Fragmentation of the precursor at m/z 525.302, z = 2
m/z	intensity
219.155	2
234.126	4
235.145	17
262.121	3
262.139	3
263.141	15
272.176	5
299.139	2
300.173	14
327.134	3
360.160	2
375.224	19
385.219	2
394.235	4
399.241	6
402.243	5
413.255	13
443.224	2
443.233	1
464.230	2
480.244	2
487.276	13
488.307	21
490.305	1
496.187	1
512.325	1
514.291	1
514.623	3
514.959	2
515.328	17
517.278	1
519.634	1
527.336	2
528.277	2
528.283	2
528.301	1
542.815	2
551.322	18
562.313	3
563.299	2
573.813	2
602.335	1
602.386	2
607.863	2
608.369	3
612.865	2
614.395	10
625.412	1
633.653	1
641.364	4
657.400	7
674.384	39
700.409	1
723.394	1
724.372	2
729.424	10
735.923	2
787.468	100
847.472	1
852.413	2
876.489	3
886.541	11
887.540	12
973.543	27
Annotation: 235.15 -> a2, 262.14 -> y2, 263.14 -> b2, 272.18 -> internal LW-CO, 300.17 -> internal LW, 375.22 -> y3, 394.24 -> y6²⁺, 399.24 -> internal VLW, 413.26 -> internal LWI, 488.31 -> y4, 512.33 -> internal VLWI, 528.28 -> internal WIID, 562.31 -> b4, 674.38 -> y5, 787.47 -> y6, 886.54 -> y7
Best candidate: YVLWIIDK
Match confidence: low, 50%
Runners-up: YVLWLIDK [low, 50%]
Neutral mass: 1048.589 Da
Likely also present: NFVLKPFDVINIR, charge 3, m/z 525.64; its peaks: 262.12 -> b2, 402.24 -> y3, 515.33 -> y4, 614.40 -> y5, 729.42 -> y6, 876.49 -> y7, 973.54 -> y8

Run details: organism=Flavobacterium sp. F52. Sample details: material: whole cells; medium: minimal A medium with glucose. The peptides come from proteins digested with trypsin. For these measurements the instrument was Orbitrap Fusion.